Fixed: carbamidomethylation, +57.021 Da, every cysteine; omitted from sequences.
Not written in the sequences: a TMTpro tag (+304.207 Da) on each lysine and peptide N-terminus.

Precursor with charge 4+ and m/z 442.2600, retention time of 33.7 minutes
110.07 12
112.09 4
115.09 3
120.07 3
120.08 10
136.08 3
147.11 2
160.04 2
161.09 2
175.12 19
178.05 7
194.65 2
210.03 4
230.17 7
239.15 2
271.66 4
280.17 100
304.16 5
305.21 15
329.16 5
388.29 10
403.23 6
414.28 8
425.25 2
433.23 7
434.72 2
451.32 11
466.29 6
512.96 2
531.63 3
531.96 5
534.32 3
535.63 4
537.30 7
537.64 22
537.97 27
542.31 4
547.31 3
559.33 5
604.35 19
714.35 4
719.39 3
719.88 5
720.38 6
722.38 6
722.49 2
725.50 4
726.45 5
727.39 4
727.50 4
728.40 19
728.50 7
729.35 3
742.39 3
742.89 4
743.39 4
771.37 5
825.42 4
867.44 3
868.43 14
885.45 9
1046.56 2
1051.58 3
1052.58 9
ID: SGKPGGDVRER
Conf.: 90%
Also possible: none
Mods: only the fixed ones; Formula: C62[13C]14H130N20[15N]4O23; Calculated mass: 1765.0092 Da; Share of listed intensity explained: 42%; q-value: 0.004
Fragment ions: 280.17 y4 2+; 175.12 y1; 604.35 b7 2+; 305.21 tag ion; 868.43 y8-NH3; 885.45 y8; 771.37 y7-NH3; 304.16 y2; 559.33 y4; 112.09 imm R-NH3; 542.31 y4-NH3; 271.66 y4-NH3 2+; 714.35 y6-NH3; 867.44 y8-H2O; 434.72 y8-NH3 2+

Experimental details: The study's record names Acyrthosiphon pisum and Mus musculus. Conditions of this sample: material: tissue membrane protein fraction (pooled TMT mix of six tissues); tmt channels: kidney, heart, brain, liver, brown adipose tissue, white adipose tissue (2 replicates each), tissue mixture; extract: SDC-ACE enriched de-palmitoylated peptides; method: TMTpro labelling, high pH RP fractionation, Orbitrap Exploris 480, HCD; fraction: high pH fraction 05. Proteolysis: trypsin. The spectra were recorded with HCD fragmentation.